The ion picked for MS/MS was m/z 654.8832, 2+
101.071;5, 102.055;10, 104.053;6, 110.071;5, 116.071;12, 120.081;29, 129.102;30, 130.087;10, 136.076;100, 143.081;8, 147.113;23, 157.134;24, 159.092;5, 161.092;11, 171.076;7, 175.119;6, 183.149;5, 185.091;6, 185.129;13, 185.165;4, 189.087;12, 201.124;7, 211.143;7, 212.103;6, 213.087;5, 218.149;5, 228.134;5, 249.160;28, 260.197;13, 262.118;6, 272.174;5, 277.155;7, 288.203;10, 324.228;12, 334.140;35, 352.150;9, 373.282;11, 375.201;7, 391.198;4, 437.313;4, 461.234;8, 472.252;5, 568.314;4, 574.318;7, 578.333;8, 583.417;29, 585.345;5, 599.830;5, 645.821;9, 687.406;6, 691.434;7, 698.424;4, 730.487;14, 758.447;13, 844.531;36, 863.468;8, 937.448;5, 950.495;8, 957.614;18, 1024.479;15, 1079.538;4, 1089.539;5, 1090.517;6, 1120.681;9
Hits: {"STYINFPILLK": "85%", "STYINFPLLLK": "15%"}
Modifications: none
Molecular formula: C64H101N13O16
Calculated mass: 1307.7489 Da
Precursor error: +2.2 ppm
Explained intensity: 64%
Neutral mass: 1307.752 Da
Residues the ladder does not order: S1-T2, P7-I8
Annotated peaks (top candidate):
101.071;5 = ?, 102.055;10 = ?, 104.053;6 = ?, 110.071;5 = ?, 116.071;12 = ?, 120.081;29 = F immonium, 129.102;30 = y1-H2O, 130.087;10 = y1-NH3, 136.076;100 = Y immonium, 143.081;8 = ?, 147.113;23 = y1, 157.134;24 = ?, 159.092;5 = ?, 161.092;11 = a2, 171.076;7 = b2-H2O, 175.119;6 = ?, 183.149;5 = internal PI-CO, 185.091;6 = ?, 185.129;13 = ?, 185.165;4 = ?, 189.087;12 = b2, 201.124;7 = ?, 211.143;7 = internal PI, 212.103;6 = ?, 213.087;5 = ?, 218.149;5 = ?, 228.134;5 = internal IN, 249.160;28 = internal YI-CO, 260.197;13 = y2, 262.118;6 = internal NF, 272.174;5 = ?, 277.155;7 = internal YI, 288.203;10 = ?, 324.228;12 = internal PIL, 334.140;35 = b3-H2O, 352.150;9 = b3, 373.282;11 = y3, 375.201;7 = internal INF, 391.198;4 = internal YIN, 437.313;4 = internal PILL, 461.234;8 = ?, 472.252;5 = ?, 568.314;4 = ?, 574.318;7 = ?, 578.333;8 = ?, 583.417;29 = y5, 585.345;5 = ?, 599.830;5 = ?, 645.821;9 = ?, 687.406;6 = ?, 691.434;7 = ?, 698.424;4 = ?, 730.487;14 = y6, 758.447;13 = ?, 844.531;36 = y7, 863.468;8 = ?, 937.448;5 = ?, 950.495;8 = ?, 957.614;18 = y8, 1024.479;15 = ?, 1079.538;4 = ?, 1089.539;5 = ?, 1090.517;6 = ?, 1120.681;9 = y9

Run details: This one is from Maribacter sp. MAR_2009_72. Sample details: strain: MAR_2009_72 (DSM 29384); material: cells; medium: HaHa_100V with 0.3 g/L casamino acids; treatment: galactose; dose: 2 g/L; time: harvest at OD600 0.25. Proteolysis was carried out with trypsin. Which instrument and fragmentation? Q Exactive HF and HCD.